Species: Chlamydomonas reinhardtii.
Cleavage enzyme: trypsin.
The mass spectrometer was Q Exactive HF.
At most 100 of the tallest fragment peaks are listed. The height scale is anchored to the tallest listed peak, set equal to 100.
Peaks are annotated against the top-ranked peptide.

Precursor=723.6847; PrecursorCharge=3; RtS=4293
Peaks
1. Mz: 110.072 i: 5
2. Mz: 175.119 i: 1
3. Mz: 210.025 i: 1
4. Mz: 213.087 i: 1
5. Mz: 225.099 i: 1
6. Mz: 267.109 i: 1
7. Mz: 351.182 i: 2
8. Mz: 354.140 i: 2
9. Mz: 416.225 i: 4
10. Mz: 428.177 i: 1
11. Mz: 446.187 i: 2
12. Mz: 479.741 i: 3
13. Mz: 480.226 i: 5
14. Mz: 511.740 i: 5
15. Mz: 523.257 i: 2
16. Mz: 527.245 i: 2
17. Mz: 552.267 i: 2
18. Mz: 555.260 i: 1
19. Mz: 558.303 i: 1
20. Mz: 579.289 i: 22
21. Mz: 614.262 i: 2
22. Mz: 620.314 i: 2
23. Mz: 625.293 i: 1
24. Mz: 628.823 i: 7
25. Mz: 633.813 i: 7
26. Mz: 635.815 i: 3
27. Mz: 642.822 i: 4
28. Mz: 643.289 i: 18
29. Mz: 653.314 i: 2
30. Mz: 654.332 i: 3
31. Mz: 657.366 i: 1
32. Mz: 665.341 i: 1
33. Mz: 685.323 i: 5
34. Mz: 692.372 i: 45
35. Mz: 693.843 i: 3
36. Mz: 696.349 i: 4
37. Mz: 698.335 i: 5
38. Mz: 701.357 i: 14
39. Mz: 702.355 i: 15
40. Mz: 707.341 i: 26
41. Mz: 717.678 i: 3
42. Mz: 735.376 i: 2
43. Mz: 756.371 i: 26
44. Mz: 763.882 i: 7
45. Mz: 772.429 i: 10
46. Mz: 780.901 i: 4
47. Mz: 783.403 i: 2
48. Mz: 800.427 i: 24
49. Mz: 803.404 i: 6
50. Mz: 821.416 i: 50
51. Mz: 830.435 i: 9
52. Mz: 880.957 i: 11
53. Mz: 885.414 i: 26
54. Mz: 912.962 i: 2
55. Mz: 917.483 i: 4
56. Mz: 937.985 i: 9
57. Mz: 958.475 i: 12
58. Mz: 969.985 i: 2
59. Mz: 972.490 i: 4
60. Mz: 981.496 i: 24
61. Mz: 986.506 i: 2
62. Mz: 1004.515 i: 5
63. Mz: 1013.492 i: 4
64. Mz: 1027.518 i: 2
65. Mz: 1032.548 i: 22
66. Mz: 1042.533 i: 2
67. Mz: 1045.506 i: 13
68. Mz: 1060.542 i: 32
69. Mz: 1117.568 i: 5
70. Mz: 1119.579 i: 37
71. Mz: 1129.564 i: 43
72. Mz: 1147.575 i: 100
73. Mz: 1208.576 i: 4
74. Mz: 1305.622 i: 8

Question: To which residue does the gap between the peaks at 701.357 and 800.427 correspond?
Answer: Peak-to-peak difference 99.070; matches valine (V), residue mass 99.068.

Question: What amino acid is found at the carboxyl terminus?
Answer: Arginine, i.e. R.

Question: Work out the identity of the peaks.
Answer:
ion	m/z
y1+	175.119
y4+	480.226
y5+	643.289
y6+	756.371
y7+	885.414
y8++	511.740
y9++	555.260
y11++	685.323
y15++	912.962
y16++	969.985
y17++	1013.492
b4+	446.187
b6+	701.357
b6++	351.182
b7+	800.427
b9+	1060.542
b10+	1147.575
b11++	642.822
b12++	707.341
b13++	763.882
y4-CH4SO+	416.225
y5-CH4SO+	579.289
y6-CH4SO+	692.372
y7-CH4SO+	821.416
y8-CH4SO+	958.475
y8-CH4SO++	479.741
y9-CH4SO+	1045.506
y9-CH4SO++	523.257
y10-CH4SO+	1208.576
y11-CH4SO+	1305.622
y11-CH4SO++	653.314
y15-CH4SO++	880.957
y16-CH4SO++	937.985
y17-CH4SO++	981.496
b2-H2O+	213.087
b4-H2O+	428.177
b5-H2O+	527.245
b7-NH3+	783.403
b9-H2O+	1042.533
b10-H2O+	1129.564
b11-H2O++	633.813
b12-H2O++	698.335
a7+	772.429
a9+	1032.548
a10+	1119.579
parent-CH4SO+++	702.355
parent-H2O+++	717.678
internal SH	225.099
internal HE	267.109
internal SHE	354.140
H immonium	110.072

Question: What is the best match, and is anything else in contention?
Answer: (+42.01)-TSNTVRVPYSHELYAM(+15.99)SR, high

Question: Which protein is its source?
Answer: Putative NADH:ubiquinone oxidoreductase 12.5 kDa subunit (CHLRE_07g333900v5, Q6V504), residues 2 to 19.